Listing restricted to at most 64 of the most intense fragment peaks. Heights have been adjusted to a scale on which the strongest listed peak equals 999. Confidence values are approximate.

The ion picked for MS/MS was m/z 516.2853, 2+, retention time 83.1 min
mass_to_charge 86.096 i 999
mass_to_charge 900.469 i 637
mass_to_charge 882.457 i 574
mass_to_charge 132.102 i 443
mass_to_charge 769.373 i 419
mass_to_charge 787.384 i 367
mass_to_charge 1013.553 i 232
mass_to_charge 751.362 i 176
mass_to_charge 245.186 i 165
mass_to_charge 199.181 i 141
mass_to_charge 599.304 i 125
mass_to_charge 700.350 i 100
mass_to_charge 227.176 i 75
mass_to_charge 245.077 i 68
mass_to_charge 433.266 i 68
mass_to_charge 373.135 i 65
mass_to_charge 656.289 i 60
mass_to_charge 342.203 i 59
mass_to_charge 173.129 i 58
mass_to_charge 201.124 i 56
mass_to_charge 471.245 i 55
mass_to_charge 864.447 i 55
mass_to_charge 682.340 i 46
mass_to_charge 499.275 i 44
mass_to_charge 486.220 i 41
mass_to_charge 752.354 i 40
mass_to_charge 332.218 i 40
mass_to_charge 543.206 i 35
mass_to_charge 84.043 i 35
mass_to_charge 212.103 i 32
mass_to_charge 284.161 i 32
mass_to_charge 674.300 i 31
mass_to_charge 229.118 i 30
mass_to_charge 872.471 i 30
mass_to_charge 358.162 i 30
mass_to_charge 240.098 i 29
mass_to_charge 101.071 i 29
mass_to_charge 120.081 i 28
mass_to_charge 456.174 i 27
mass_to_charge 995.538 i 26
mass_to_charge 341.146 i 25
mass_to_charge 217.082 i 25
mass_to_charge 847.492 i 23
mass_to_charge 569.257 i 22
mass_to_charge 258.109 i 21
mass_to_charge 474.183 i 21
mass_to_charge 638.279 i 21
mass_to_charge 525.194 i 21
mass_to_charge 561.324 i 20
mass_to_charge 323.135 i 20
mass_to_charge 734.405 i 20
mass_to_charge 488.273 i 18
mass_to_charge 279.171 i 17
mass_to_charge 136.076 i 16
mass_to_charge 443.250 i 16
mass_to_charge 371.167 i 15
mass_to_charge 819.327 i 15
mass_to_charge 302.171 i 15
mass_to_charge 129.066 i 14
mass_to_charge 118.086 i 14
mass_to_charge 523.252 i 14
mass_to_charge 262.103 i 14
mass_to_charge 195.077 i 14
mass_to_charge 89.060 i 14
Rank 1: LLDEQTSLL
Probability correct: 55%
Next best: DLEQLTSLL 45%
Identified fragments (top candidate):
mass_to_charge 86.096 i 999 annotation L/I immonium
mass_to_charge 900.469 i 637 annotation b8
mass_to_charge 882.457 i 574 annotation b8-18
mass_to_charge 132.102 i 443 annotation y1
mass_to_charge 769.373 i 419 annotation b7-18
mass_to_charge 787.384 i 367 annotation b7
mass_to_charge 1013.553 i 232 annotation n/a
mass_to_charge 751.362 i 176 annotation n/a
mass_to_charge 245.186 i 165 annotation y2
mass_to_charge 199.181 i 141 annotation a2
mass_to_charge 599.304 i 125 annotation b5
mass_to_charge 700.350 i 100 annotation b6
mass_to_charge 227.176 i 75 annotation b2
mass_to_charge 245.077 i 68 annotation internal-DE
mass_to_charge 433.266 i 68 annotation y4
mass_to_charge 373.135 i 65 annotation internal-DEQ
mass_to_charge 656.289 i 60 annotation n/a
mass_to_charge 342.203 i 59 annotation b3
mass_to_charge 173.129 i 58 annotation internal-SL-28
mass_to_charge 201.124 i 56 annotation internal-SL
mass_to_charge 471.245 i 55 annotation b4
mass_to_charge 864.447 i 55 annotation n/a
mass_to_charge 682.340 i 46 annotation b6-18
mass_to_charge 499.275 i 44 annotation n/a
mass_to_charge 486.220 i 41 annotation internal-LDEQ
mass_to_charge 752.354 i 40 annotation n/a
mass_to_charge 332.218 i 40 annotation y3
mass_to_charge 543.206 i 35 annotation n/a
mass_to_charge 84.043 i 35 annotation E-18 immonium
mass_to_charge 212.103 i 32 annotation n/a
mass_to_charge 284.161 i 32 annotation internal-TSL-18
mass_to_charge 674.300 i 31 annotation n/a
mass_to_charge 229.118 i 30 annotation internal-LD
mass_to_charge 872.471 i 30 annotation a8
mass_to_charge 358.162 i 30 annotation internal-LDE
mass_to_charge 240.098 i 29 annotation internal-EQ-18
mass_to_charge 101.071 i 29 annotation Q immonium
mass_to_charge 120.081 i 28 annotation n/a
mass_to_charge 456.174 i 27 annotation n/a
mass_to_charge 995.538 i 26 annotation n/a
mass_to_charge 341.146 i 25 annotation n/a
mass_to_charge 217.082 i 25 annotation internal-DE-28
mass_to_charge 847.492 i 23 annotation n/a
mass_to_charge 569.257 i 22 annotation n/a
mass_to_charge 258.109 i 21 annotation internal-EQ
mass_to_charge 474.183 i 21 annotation internal-DEQT
mass_to_charge 638.279 i 21 annotation n/a
mass_to_charge 525.194 i 21 annotation n/a
mass_to_charge 561.324 i 20 annotation y5
mass_to_charge 323.135 i 20 annotation n/a
mass_to_charge 734.405 i 20 annotation n/a
mass_to_charge 488.273 i 18 annotation n/a
mass_to_charge 279.171 i 17 annotation n/a
mass_to_charge 136.076 i 16 annotation n/a
mass_to_charge 443.250 i 16 annotation a4
mass_to_charge 371.167 i 15 annotation n/a
mass_to_charge 819.327 i 15 annotation n/a
mass_to_charge 302.171 i 15 annotation internal-TSL
mass_to_charge 129.066 i 14 annotation n/a
mass_to_charge 118.086 i 14 annotation n/a
mass_to_charge 523.252 i 14 annotation n/a
mass_to_charge 262.103 i 14 annotation n/a
mass_to_charge 195.077 i 14 annotation n/a
mass_to_charge 89.060 i 14 annotation n/a

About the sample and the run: The biological material was derived from Homo sapiens. Sample details: run type: fraction series; strain: SK-N-MC expressing HLA-A*02:01; material: cells; health: Ewing sarcoma; treatment: untreated; extract: HLA class I peptides (bb7.2 immunoprecipitation); fraction: 3. There was no protease digestion in this experiment. The mass spectrometer used for acquisition was Orbitrap Fusion.